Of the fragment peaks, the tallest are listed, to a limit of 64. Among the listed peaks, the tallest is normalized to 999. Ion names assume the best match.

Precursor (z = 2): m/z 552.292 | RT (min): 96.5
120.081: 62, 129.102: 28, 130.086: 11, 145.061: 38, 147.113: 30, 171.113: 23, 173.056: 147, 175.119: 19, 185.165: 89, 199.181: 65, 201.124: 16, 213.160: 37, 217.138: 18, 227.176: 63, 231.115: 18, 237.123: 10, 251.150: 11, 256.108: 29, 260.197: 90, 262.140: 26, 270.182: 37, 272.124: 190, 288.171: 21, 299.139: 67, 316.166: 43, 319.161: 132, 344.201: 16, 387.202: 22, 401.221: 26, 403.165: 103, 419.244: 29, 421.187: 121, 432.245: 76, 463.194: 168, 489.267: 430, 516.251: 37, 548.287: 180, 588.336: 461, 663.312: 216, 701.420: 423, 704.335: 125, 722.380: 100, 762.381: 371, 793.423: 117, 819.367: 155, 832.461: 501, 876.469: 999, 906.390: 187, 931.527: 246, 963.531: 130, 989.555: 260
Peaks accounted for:
y1	147.113
y2	262.140
y3	319.161
y4	432.245
y5	489.267
y6	588.336
y7	701.420
y8	832.461
y9	931.527
b1	173.056
b2	272.124
b3	403.165
b4	516.251
y1-H2O	129.102
y1-NH3	130.086
a1	145.061
internal GI	171.113
internal LV-CO	185.165
internal LV	213.160
internal VM	231.115
internal LVG	270.182
internal VML	344.201
internal MLVG	401.221
Candidate: [+43.0058]-EVMLVGIGDK (confidence 0.90)
PTMs: carbamylation on the N-terminus
Formula: C47H82N12O16S
Calculated monoisotopic mass: 1102.5692 Da
Share of listed intensity explained: 46%
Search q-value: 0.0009
Species: Homo sapiens
Neutral mass: 1102.569 Da
Residues the ladder does not order: none

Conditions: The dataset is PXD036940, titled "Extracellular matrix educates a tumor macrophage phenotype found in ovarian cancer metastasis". This one is from Homo sapiens. Sample conditions: clinical group: ovarian cancer metastasis; extract: ECM enrichment, urea solubilization, trypsin digest. Cleavage enzyme: trypsin. Instrument = Q Exactive.